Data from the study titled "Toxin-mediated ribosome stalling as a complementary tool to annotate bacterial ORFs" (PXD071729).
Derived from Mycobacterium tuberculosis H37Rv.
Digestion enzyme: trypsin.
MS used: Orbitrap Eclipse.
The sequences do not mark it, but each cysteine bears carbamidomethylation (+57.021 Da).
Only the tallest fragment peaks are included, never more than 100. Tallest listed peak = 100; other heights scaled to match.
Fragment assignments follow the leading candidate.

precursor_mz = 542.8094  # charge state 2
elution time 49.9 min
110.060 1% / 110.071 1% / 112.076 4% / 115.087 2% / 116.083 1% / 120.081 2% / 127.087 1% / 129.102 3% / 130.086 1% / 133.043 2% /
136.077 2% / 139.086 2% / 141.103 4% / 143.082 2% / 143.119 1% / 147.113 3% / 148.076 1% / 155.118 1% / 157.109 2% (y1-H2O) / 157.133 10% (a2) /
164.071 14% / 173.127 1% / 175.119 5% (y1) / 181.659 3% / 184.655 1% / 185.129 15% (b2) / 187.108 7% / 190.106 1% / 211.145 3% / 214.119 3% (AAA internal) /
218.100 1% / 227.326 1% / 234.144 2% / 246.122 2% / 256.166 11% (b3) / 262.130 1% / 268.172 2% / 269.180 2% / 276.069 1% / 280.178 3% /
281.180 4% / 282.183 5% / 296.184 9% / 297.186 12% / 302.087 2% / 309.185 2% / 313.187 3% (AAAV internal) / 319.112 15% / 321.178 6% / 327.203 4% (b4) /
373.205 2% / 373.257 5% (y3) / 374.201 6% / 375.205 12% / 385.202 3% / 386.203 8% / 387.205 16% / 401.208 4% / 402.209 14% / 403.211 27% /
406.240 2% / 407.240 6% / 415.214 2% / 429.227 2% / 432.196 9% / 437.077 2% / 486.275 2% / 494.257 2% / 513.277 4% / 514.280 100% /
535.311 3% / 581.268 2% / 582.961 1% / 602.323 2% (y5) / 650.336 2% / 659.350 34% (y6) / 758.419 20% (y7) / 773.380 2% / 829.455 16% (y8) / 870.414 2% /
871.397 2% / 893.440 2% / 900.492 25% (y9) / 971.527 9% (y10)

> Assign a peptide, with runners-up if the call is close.
IAAAVGNDVVR [0.99]

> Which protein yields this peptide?
UPF0232 protein Rv0004 (Rv0004, P9WFL1), residues 148 to 158.